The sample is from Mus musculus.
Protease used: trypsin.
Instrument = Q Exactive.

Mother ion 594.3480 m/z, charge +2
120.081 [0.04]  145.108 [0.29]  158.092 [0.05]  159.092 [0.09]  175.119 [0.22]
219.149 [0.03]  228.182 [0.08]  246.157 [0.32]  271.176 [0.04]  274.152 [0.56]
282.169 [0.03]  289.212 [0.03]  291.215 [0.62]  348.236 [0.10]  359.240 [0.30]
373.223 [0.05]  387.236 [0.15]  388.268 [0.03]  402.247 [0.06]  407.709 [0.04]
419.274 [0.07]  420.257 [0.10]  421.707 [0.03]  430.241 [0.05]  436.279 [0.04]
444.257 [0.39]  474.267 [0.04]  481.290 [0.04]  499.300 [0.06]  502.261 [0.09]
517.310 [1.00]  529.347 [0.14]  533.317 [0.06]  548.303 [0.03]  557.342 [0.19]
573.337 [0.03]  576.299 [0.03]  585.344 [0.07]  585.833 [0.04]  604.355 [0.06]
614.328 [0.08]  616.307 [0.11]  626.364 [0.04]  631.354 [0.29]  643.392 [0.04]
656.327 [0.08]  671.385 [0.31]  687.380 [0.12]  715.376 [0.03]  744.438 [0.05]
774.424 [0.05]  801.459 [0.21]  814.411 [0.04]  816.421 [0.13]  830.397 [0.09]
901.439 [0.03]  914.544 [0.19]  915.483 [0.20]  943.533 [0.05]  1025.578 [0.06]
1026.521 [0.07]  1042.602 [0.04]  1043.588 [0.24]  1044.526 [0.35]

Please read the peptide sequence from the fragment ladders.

Neutral mass 1186.681 Da (precursor m/z 594.3480, 2+).

The y series goes from the C-terminus, and its starting value is water plus a proton (19.018):
y1 291.215: +272.197 = K(+144.10)
y2 420.257: +129.042 = E
y3 517.310: +97.053 = P
y4 631.354: +114.044 = N
y5 744.438: +113.084 = L/I
y6 801.459: +57.021 = G
y7 914.544: +113.085 = L/I
The gap from the last y ion to the whole peptide (MH+) is 273.14, which corresponds to E with the terminal +144.10

Reading the b ions from the N-terminus, with a proton (1.007) as the start:
b1 274.152: +273.145 = E with the terminal +144.10
b2 387.236: +113.084 = L/I
b3 444.257: +57.021 = G
b4 557.342: +113.085 = L/I
b5 671.385: +114.043 = N
What is left from the last b ion to MH+ less water: 498.29 = a gap that this step does not resolve

The spectrum is assigned to (itraq4)-ELGLNPEK(itraq4), calculated mass 1186.680 Da. The masses do not tell L from I, so that choice is not read from the ladders.

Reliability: 99%
Annotated peaks:
* 291.215 = y1 +K(itraq4)
* 420.257 = y2 +E
* 517.310 = y3 +P
* 631.354 = y4 +N
* 744.438 = y5 +L
* 801.459 = y6 +G
* 914.544 = y7 +L
* 274.152 = b1 +(itraq4)-E
* 387.236 = b2 +L
* 444.257 = b3 +G
* 557.342 = b4 +L
* 671.385 = b5 +N
* 402.247 = y2-H2O
* 499.300 = y3-H2O
* 614.328 = y4-NH3
* 246.157 = a1
* 359.240 = a2
* 529.347 = a4
* 643.392 = a5
* 585.344 = precursor-H2O^2
* 585.833 = precursor-NH3^2
* 145.108 = cleaved tag